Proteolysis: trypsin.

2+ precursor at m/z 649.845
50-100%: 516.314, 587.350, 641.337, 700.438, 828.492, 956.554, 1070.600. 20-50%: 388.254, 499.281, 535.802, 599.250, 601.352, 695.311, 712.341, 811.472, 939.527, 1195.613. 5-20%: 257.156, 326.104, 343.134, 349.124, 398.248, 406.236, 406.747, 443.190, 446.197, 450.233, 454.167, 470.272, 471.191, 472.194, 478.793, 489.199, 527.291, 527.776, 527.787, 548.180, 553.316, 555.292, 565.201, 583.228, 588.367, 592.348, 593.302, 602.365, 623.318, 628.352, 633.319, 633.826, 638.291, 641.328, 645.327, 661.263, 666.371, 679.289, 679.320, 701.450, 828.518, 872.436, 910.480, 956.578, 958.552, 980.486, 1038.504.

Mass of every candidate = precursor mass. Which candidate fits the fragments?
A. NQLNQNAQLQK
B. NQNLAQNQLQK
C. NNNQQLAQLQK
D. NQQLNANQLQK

Candidate C: NNNQQLAQLQK. Count the b and y ions that match: 4 for A, 2 for B, 12 for C and 2 for D.

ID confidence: confident
Annotation: b3-NH3 326.104 | b3 343.134 | y3 388.254 | y7-NH3 2+ 406.236 | b4-NH3 454.167 | y8-NH3 2+ 470.272 | b4 471.191 | y4-NH3 499.281 | y4 516.314 | y9-NH3 2+ 527.291 | y9 2+ 535.802 | y5 587.350 | b5 599.250 | prec-NH3 2+ 641.328 | b6-NH3 695.311 | y6 700.438 | b6 712.341 | y7-NH3 811.472 | y7 828.492 | y8-NH3 939.527 | y8 956.554 | y9 1070.600